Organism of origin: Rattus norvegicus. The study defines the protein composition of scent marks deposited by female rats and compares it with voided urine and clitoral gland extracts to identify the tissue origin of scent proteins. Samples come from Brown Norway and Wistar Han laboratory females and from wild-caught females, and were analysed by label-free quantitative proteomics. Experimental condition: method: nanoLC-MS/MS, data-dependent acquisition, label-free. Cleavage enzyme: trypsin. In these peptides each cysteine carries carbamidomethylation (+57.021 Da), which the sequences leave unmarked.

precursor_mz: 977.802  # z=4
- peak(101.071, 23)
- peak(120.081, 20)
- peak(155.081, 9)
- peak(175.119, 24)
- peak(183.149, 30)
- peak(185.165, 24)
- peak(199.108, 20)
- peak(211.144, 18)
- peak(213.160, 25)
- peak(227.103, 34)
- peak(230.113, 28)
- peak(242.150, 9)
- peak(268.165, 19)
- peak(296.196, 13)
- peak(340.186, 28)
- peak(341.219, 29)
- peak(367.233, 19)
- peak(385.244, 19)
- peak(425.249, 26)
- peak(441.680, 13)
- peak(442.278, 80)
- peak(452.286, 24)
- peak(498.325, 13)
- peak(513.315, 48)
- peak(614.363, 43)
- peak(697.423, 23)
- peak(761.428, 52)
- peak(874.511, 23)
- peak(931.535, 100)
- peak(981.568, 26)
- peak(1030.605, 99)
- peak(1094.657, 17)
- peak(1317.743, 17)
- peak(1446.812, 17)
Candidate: VLTALQAVQGLLVTQGGSSSQTPLLQSTVVGLFTAPGLR
Match confidence: fairly high
Modifications: none
Elemental formula: C174H295N47O54
Monoisotopic mass: 3907.1783 Da
Share of listed intensity explained: 88%
Backbone bonds with an ion: 15 of 38
Precursor neutral mass: 3907.179 Da
Order not fixed by the main ion series: V1-L2, T3-A4, Q6-A7, V8-G10, L12-Q26, S27-V29, P36-L38
Ion assignments:
mz,ion
931.535,y(9)
1030.605,y(10)
442.278,y(4)
761.428,y(7)
513.315,y(5)
614.363,y(6)
183.149,internal-PL-CO
230.113,internal-TQ
981.568,b(10)
425.249,y(4)-NH3
213.160,b(2)
185.165,a(2)
452.286,internal-PLLQ
175.119,y(1)
697.423,b(7)
874.511,y(8)
101.071,imm Q
199.108,internal-TP
120.081,imm F
268.165,internal-PGL
367.233,b(4)-H2O
385.244,b(4)
211.144,internal-PL
1094.657,b(11)
1317.743,y(13)
296.196,b(3)-H2O
498.325,b(5)
242.150,internal-LQ
155.081,internal-PG